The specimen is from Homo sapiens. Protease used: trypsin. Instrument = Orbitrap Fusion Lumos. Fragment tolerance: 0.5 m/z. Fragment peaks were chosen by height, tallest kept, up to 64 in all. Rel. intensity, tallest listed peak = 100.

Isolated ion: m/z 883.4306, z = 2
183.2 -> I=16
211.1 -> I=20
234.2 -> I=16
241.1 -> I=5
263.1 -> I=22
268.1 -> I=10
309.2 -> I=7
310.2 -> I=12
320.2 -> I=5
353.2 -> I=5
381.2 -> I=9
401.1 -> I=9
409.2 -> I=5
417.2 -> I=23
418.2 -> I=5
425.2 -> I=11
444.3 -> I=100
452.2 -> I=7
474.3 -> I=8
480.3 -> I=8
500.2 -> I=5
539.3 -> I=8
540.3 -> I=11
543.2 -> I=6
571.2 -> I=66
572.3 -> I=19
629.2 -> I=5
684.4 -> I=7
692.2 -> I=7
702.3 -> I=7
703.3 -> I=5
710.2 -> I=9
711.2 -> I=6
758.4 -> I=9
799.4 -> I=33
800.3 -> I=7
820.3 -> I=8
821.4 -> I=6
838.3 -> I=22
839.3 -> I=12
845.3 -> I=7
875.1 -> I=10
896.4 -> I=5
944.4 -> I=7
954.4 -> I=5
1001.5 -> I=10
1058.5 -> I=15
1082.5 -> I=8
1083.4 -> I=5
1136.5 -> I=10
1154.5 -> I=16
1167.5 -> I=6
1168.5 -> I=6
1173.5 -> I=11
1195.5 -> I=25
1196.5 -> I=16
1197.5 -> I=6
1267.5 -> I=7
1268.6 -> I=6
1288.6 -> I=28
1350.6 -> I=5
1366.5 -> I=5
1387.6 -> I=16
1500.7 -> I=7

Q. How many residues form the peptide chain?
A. 17 amino acid residues.

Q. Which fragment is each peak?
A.
mz,ion
263.1,y2
320.2,y3
417.2,y4
474.3,y5
571.2,y6
684.4,y7
444.3,b5
710.2,b7
838.3,b8
1082.5,b10
1195.5,b11
692.2,b7-H2O
820.3,b8-H2O
1167.5,a11
418.2,y4 M+1
572.3,y6 M+1
839.3,b8 M+1
1083.4,b10 M+1
1196.5,b11 M+1

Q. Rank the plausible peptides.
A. {"EGGSLEHQPFLPGPGPF": "99%"}

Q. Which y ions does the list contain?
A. y2, y3, y4, y5, y6 and y7.